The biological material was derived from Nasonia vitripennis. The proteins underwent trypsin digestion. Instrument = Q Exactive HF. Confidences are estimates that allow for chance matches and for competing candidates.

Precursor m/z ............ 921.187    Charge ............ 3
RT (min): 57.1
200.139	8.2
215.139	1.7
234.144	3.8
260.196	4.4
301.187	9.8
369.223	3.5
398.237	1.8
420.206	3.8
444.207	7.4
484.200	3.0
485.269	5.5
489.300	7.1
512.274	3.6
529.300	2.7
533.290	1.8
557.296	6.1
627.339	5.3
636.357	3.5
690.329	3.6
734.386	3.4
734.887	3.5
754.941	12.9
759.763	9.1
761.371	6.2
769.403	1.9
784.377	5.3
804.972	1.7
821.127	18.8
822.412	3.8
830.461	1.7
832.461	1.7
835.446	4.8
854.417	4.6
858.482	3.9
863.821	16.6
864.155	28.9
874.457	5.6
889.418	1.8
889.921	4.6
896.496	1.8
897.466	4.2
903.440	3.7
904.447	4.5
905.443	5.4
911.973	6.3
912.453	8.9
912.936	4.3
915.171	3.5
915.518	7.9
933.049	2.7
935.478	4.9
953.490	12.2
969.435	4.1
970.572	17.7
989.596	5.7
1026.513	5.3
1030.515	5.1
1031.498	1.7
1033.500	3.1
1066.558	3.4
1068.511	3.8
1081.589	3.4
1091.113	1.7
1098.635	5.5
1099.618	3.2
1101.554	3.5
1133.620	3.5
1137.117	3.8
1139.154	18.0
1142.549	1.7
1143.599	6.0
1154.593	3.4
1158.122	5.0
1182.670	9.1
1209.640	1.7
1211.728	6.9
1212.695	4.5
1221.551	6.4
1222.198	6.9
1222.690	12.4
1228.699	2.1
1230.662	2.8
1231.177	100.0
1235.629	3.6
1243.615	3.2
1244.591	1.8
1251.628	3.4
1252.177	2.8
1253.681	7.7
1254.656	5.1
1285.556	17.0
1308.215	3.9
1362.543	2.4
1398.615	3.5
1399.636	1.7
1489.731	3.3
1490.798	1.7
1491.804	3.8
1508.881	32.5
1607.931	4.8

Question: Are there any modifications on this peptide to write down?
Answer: Nope.

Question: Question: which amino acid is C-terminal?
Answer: Lysine, K.

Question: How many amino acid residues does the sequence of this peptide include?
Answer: Residues: 25.

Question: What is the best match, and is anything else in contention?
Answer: {"TAKPSPSDIEKVPTVLQPLRDQTIK": 0.99}

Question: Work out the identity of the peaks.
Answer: {"1231.18": "y22^2", "1508.88": "y13", "864.16": "y23^3 13C", "821.13": "y22^3", "1139.15": "y20^2", "970.57": "y8", "863.82": "y23^3", "754.94": "y13^2", "1222.69": "y22-NH3^2", "301.19": "b3", "1182.67": "y21^2", "200.14": "internal AK", "915.52": "precursor-NH3^3", "1253.68": "b12", "489.30": "y4", "1211.73": "y10", "1222.20": "y22-H2O^2", "989.60": "y17^2", "485.27": "b5", "1098.64": "y9", "784.38": "b8", "1026.51": "b10", "627.34": "b12^2", "1607.93": "y14", "260.20": "y2", "897.47": "b9", "1308.22": "b24^2", "1137.12": "b21^2", "915.17": "precursor-H2O^3", "1154.59": "b11", "1081.59": "y9-NH3", "484.20": "internal PSPSD", "933.05": "y16^2", "896.50": "b17^2", "398.24": "b4", "215.14": "internal TI", "832.46": "b16^2"}